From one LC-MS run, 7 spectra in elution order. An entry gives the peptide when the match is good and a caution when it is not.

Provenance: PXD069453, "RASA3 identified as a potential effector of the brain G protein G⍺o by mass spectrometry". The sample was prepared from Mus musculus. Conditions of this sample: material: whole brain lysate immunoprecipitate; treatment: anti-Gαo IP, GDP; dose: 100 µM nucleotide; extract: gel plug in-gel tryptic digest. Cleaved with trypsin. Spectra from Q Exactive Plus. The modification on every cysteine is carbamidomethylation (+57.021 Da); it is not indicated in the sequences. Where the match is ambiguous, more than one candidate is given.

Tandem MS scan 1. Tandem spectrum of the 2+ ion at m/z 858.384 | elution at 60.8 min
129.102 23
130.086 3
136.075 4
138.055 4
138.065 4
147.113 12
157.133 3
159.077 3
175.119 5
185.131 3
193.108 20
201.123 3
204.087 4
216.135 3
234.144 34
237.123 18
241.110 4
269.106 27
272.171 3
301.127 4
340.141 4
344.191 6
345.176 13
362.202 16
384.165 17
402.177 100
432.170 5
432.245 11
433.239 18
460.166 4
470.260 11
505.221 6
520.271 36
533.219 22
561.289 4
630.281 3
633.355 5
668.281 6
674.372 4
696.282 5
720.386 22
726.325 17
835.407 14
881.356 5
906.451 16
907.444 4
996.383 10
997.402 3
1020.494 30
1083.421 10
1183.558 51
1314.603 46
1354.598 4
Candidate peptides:
* TYHMYNADSISAQSK | near certain, 99%
Fragment matches:
  129.102 y1-H2O
  130.086 y1-NH3
  136.075 Imm-Y
  147.113 y1
  159.077 SA internal
  201.123 SI internal
  216.135 y2-H2O
  234.144 y2
  237.123 a2
  241.110 HM-CO internal
  269.106 HM internal
  301.127 YH internal
  344.191 y3-H2O
  345.176 y3-NH3
  362.202 y3
  384.165 b3-H2O
  402.177 b3
  432.170 YHM internal
  433.239 y4
  505.221 a4
  520.271 y5
  533.219 b4
  633.355 y6
  668.281 a5
  696.282 b5
  720.386 y7
  726.325 y13^2
  835.407 y8
  881.356 b7
  906.451 y9
  996.383 b8
  1020.494 y10
  1083.421 b9
  1183.558 y11
  1314.603 y12

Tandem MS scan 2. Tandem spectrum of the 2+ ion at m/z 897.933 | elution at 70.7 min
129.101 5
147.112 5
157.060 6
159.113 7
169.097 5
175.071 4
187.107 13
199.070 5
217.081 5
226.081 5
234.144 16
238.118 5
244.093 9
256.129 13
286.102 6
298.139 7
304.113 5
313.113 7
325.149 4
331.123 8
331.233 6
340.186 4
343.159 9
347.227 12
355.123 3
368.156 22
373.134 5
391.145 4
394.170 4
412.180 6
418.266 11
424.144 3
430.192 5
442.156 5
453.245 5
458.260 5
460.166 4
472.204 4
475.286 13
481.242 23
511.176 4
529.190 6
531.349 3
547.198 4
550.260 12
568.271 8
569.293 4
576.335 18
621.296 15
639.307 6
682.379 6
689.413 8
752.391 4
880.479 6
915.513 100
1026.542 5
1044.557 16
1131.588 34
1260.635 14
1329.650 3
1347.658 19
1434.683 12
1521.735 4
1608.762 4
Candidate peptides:
* VSSSSSESEPELTQLSK | near certain, 99%
Fragment matches:
  129.101 y1-H2O
  147.112 y1
  157.060 SS-H2O internal
  159.113 a2
  169.097 b2-H2O
  175.071 SS internal
  187.107 b2
  199.070 SE-H2O internal
  217.081 SE internal
  234.144 y2
  256.129 b3-H2O
  286.102 SSE-H2O internal
  304.113 SSE internal
  340.186 PEL internal
  343.159 b4-H2O
  347.227 y3
  391.145 SSSE internal
  430.192 b5-H2O
  458.260 y8^2
  475.286 y4
  569.293 PELTQ internal
  576.335 y5
  682.379 PELTQL internal
  689.413 y6
  915.513 y8
  1026.542 y9-H2O
  1044.557 y9
  1131.588 y10
  1260.635 y11
  1329.650 y12-H2O
  1347.658 y12
  1434.683 y13
  1521.735 y14
  1608.762 y15

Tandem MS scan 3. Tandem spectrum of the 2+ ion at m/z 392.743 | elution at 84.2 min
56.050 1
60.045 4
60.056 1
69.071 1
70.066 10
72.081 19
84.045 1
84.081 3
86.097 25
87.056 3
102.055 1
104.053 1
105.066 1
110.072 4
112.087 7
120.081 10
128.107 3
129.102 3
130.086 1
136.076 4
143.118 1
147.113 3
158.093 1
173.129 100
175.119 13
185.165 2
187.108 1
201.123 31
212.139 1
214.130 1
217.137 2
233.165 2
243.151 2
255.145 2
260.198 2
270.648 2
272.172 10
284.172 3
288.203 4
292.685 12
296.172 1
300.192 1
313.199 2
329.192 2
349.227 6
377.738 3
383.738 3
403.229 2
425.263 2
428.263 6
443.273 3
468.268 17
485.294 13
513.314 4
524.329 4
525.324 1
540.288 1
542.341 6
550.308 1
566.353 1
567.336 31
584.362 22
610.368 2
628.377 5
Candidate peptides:
* SLVRPGR | likely, 75%
* SLVRGPR | long shot, 15%
Two adjacent residues could be the other way round.
Fragment matches (first sequence):
  60.045 a1
  70.066 Imm-P
  72.081 Imm-V
  86.097 Imm-L/I
  112.087 Imm-R-NH3
  158.093 y1-NH3
  173.129 a2
  175.119 y1
  201.123 b2
  214.130 y2-H2O
  243.151 y4^2
  284.172 y5-NH3^2
  292.685 y5^2
  300.192 b3
  329.192 y3
  349.227 y6^2
  383.738 precursor-H2O^2
  468.268 y4-NH3
  485.294 y4
  567.336 y5-NH3
  584.362 y5
  610.368 b6

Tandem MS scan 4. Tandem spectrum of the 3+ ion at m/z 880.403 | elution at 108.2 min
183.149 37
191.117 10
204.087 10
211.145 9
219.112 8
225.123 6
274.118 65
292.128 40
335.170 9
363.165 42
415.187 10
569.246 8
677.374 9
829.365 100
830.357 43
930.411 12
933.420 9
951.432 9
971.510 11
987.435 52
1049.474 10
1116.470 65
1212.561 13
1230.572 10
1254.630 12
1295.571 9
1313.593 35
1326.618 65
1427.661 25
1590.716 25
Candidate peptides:
* GSFALDSPHHYTPIEGTPYCFSR | very likely, 90%
Fragment matches:
  183.149 PI-CO internal
  191.117 FA-CO internal
  211.145 PI internal
  219.112 FA internal
  274.118 b3-H2O
  292.128 b3
  335.170 a4
  363.165 b4
  415.187 y6^2
  569.246 y4
  829.365 y6
  930.411 y7
  987.435 y8
  1049.474 b10
  1116.470 y9
  1212.561 b11
  1295.571 b12-H2O
  1313.593 b12
  1326.618 y11
  1427.661 y12
  1590.716 y13

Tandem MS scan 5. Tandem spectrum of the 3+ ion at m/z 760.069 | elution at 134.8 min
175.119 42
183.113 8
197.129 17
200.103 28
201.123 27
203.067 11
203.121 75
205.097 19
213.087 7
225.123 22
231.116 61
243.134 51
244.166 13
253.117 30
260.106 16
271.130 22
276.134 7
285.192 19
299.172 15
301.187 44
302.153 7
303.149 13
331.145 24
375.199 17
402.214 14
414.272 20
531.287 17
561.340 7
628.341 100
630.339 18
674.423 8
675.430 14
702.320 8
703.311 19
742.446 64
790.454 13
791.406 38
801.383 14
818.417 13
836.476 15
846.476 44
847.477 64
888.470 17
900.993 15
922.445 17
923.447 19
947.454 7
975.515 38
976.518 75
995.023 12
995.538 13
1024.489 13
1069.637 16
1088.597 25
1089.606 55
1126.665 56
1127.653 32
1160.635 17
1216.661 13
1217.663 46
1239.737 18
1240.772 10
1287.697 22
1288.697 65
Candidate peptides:
* AAFGMETSMLLGAQKPLSQAVK | very likely, 90%
Fragment matches:
  742.446 y7
  836.476 y16^2
  900.993 y17^2
  995.023 y19^2
  1069.637 y10
  1126.665 y11
  1239.737 y12

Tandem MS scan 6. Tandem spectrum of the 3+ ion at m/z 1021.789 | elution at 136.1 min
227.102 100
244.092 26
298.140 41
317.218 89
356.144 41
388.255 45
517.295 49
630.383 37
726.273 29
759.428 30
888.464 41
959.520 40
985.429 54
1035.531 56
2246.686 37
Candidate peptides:
* ILQDCPEEPEAMNDEEQFEEIEAIGK | very likely, 90%
Fragment matches:
  227.102 PE internal
  244.092 QD internal
  298.140 PEA internal
  317.218 y3
  356.144 PEE internal
  388.255 y4
  517.295 y5
  630.383 y6
  759.428 y7
  888.464 y8
  985.429 b8
  1035.531 y9

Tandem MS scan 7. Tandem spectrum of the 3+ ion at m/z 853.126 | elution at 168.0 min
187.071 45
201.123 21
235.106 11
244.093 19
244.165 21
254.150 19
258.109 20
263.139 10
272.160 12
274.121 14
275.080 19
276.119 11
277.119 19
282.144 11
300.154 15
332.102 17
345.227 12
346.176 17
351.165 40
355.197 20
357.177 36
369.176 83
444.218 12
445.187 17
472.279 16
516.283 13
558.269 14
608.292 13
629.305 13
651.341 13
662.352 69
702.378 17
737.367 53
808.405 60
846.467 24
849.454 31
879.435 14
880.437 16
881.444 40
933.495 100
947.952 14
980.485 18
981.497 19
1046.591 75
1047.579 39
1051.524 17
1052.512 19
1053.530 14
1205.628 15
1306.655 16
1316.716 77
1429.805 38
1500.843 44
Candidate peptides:
* EGISINCGLLALGNVISALGDQSKK | very likely, 90%
Fragment matches:
  187.071 b2
  201.123 IS internal
  244.093 DQ internal
  272.160 a3
  275.080 NC internal
  282.144 b3-H2O
  300.154 b3
  332.102 NCG internal
  357.177 ALGD internal
  369.176 b4-H2O
  445.187 INCG internal
  472.279 y4-H2O
  662.352 y6
  846.467 y8
  933.495 y9
  1046.591 y10
  1316.716 y13
  1429.805 y14
  1500.843 y15